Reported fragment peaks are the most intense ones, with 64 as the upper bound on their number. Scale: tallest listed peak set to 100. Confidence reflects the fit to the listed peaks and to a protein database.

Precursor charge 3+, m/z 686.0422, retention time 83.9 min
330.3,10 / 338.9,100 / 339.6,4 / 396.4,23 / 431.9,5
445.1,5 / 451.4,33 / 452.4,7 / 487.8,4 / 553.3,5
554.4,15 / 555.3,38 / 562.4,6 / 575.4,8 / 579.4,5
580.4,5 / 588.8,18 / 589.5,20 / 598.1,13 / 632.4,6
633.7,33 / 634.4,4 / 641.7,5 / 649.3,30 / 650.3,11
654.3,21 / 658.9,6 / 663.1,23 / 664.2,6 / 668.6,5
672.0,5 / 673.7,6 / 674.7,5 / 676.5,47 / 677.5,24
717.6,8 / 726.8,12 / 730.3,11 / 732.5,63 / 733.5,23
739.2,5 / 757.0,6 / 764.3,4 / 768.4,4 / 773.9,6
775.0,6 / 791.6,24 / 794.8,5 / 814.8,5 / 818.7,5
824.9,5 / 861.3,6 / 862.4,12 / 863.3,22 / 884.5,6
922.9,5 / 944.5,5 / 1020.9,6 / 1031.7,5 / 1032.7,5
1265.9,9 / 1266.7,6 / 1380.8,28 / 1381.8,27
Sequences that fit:
  [+304.2071]-WLQPDSYADPQK[+304.2071] [very strong]
Modifications: a TMTpro tag on the N-terminus and a TMTpro tag on K12 | Molecular formula: C82[13C]14H144N18[15N]4O27 | Calculated monoisotopic mass: 2055.0922 Da | Backbone bonds with an ion: 9 of 11 | Protein match: E3 ubiquitin-protein ligase MYCBP2 (MYCBP2, O75592) | Location: 2258-2269 | Protein's organism: Homo sapiens | Observed mass: 2055.105 Da
Annotation: 338.9 [y3++]; 396.4 [y4++]; 431.9 [y5++]; 451.4 [y1]; 452.4 [y1 iso1]; 562.4 [y2-NH3]; 579.4 [y2]; 588.8 [b7-H2O++]; 598.1 [b7++]; 633.7 [b8++]; 663.1 [y9++]; 676.5 [y3]; 677.5 [y3 iso1]; 726.8 [y10++]; 732.5 [b3]; 733.5 [b3 iso1]; 791.6 [y4]; 944.5 [b5]; 1031.7 [b6]; 1380.8 [b9]; 1381.8 [b9 iso1]

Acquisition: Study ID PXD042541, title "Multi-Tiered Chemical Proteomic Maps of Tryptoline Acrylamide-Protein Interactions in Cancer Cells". The sample originates from Homo sapiens. Experimental condition: strain: Ramos; material: cells. The peptides result from digestion with trypsin. Fragmentation: CID. Expect fragment mass errors of up to 0.5 m/z.